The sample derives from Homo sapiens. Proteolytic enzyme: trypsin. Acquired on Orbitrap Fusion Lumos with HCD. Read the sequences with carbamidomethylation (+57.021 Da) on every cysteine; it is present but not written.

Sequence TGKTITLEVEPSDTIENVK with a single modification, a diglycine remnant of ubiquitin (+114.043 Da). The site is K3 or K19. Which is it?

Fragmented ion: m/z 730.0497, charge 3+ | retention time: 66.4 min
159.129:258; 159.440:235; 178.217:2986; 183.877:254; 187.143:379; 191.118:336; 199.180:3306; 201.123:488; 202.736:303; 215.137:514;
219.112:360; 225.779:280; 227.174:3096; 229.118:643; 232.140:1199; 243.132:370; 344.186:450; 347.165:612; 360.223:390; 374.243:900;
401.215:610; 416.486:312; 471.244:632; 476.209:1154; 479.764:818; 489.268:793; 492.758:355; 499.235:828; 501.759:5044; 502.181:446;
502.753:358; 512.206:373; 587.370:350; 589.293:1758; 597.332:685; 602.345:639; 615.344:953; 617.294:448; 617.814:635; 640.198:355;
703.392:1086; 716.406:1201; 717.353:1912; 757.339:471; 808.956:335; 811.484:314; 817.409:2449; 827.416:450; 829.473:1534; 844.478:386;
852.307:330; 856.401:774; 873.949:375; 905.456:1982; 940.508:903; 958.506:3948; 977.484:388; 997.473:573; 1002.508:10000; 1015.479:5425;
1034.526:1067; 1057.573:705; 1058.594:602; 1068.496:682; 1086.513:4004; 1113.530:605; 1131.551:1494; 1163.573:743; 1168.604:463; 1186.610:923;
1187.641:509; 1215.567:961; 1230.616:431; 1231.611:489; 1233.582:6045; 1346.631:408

Judged by y(9) 2+ at 501.759, b(8) at 958.506 and y(9) at 1002.508, the fit is to K3 and not to K19. The modified site is K3, giving TGK[GG]TITLEVEPSDTIENVK.

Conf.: 0.99
Peak identities: internal-TI-CO at 187.143; internal-EV-CO at 201.123; internal-TI at 215.137; internal-EV at 229.118; internal-LE at 243.132; y(3) at 360.223; b(3) at 401.215; b(8)-NH3 2+ at 471.244; b(8) 2+ at 479.764; y(4) at 489.268; y(9)-H2O 2+ at 492.758; y(9) 2+ at 501.759; b(5)-H2O at 597.332; y(5) at 602.345; b(5) at 615.344; y(6) at 703.392; b(6) at 716.406; b(7) at 829.473; y(8) at 905.456; b(8)-H2O at 940.508; b(8) at 958.506; y(9) at 1002.508; b(9) at 1057.573; y(10)-H2O at 1113.530; y(10) at 1131.551; b(10)-H2O at 1168.604; b(10) at 1186.610; y(11) at 1230.616; y(11) isotope at 1231.611